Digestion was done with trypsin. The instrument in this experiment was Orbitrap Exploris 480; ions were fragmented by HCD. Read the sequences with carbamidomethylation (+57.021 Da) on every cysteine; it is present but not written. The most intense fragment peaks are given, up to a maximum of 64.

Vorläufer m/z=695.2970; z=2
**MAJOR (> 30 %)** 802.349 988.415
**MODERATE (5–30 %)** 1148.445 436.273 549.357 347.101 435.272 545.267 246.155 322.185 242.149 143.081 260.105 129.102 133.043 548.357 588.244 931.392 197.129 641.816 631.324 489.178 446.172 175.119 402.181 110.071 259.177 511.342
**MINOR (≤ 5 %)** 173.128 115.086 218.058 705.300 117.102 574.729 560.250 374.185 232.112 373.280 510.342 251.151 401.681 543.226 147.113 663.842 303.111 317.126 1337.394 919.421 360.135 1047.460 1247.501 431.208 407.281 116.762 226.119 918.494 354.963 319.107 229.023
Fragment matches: 175.12 [y1] | 246.16 [y2] | 545.27 [y5] | 705.30 [y6] | 802.35 [y7] | 401.68 [y7++] | 931.39 [y8] | 988.42 [y9] | 1148.45 [y10] | 574.73 [y10++] | 1247.50 [y11] | 143.08 [b2] | 242.15 [b3] | 402.18 [b4] | 588.24 [b6] | 115.09 [a2] | 374.19 [a4] | 560.25 [a6] | 218.06 [int(CG)] | 232.11 [int(VC-CO)] | 260.11 [int(VC)] | 317.13 [int(VCG)] | 347.10 [int(CGE)] | 446.17 [int(VCGE)] | 133.04 [C(cam) immonium]
ID: AAVCGEPCPSDAR
Conf.: 0.99
Mods: only the fixed ones; Chemical formula: C54H88N18O21S2; Calculated mass: 1388.5813 Da; Precursor mass error: -1.3 ppm; Intensity explained: 64%; Bonds covered: 9 of 12; Precursor neutral mass: 1388.579 Da